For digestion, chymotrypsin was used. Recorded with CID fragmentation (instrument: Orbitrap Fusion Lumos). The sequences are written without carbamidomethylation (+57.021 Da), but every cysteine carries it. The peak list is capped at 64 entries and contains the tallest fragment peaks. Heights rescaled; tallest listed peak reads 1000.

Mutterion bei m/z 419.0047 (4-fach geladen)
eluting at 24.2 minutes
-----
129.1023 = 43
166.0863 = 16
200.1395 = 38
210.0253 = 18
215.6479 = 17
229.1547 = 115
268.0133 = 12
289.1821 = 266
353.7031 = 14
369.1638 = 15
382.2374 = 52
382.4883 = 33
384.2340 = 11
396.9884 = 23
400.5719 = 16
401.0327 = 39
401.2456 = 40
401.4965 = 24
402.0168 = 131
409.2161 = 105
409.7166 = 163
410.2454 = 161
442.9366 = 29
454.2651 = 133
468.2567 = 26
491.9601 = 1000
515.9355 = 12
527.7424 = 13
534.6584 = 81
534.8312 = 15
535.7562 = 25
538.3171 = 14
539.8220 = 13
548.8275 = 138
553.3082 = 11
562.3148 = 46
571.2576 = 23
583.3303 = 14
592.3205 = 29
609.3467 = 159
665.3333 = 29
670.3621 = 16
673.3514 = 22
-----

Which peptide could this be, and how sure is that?
- AKIVRGIATGEVRRF [99%]

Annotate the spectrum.
166.09: y1
200.14: b2
289.18: y4++
353.70: y5++
401.25: y14++++
401.50: y14++++ iso1
454.27: y12+++
468.26: y8++
491.96: y13+++
534.66: y14+++
539.82: b11-H2O++
548.83: b11++
553.31: y10++